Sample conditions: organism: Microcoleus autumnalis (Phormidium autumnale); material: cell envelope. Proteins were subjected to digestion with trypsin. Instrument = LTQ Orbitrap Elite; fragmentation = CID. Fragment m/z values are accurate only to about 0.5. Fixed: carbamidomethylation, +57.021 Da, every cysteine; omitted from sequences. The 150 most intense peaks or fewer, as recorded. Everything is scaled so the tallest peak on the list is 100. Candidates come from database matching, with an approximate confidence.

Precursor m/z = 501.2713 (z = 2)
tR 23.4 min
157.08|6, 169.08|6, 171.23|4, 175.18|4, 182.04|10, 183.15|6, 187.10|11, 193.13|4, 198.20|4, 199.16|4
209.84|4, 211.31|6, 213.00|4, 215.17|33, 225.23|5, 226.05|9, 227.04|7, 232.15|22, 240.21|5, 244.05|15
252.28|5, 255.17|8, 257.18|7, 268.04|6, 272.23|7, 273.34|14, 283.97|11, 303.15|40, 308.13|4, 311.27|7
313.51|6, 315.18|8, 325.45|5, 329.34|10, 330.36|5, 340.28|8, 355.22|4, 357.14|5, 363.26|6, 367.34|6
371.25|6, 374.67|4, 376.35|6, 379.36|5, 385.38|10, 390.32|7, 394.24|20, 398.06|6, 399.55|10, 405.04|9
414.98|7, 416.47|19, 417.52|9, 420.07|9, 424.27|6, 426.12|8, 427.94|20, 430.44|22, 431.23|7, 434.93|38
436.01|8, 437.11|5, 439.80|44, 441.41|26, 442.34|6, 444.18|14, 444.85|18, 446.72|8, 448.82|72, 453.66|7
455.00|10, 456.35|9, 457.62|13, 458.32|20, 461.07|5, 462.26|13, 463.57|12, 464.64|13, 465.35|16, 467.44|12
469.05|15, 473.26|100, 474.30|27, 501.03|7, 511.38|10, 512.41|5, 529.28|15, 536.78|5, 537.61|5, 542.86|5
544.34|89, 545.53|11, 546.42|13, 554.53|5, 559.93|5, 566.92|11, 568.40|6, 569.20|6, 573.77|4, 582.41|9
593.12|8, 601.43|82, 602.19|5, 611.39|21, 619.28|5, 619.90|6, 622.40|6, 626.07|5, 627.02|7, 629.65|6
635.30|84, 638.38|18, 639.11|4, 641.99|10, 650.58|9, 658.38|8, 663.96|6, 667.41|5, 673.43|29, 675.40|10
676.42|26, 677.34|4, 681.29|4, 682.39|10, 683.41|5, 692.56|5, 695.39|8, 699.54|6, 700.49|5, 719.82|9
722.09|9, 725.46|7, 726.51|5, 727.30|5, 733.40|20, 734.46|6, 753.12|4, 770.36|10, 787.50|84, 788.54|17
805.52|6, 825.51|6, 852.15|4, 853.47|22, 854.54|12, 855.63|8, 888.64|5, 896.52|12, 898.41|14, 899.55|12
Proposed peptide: LTNEAGLAGR (very strong, 99%)
Monoisotopic mass: 1000.5302 Da; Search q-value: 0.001
Matched peaks:
  175.18 y1
  232.15 y2
  303.15 y3
  416.47 y4
  473.26 y5
  544.34 y6
  673.43 y7
  787.50 y8
  215.17 b2
  329.34 b3
  458.32 b4
  529.28 b5
  699.54 b7
  311.27 b3-H2O
  682.39 b7-NH3
  187.10 a2
  770.36 b8 or y8-NH3
  474.30 y5 M+1
  545.53 y6 M+1
  683.41 b7-NH3 M+1
  788.54 y8 M+1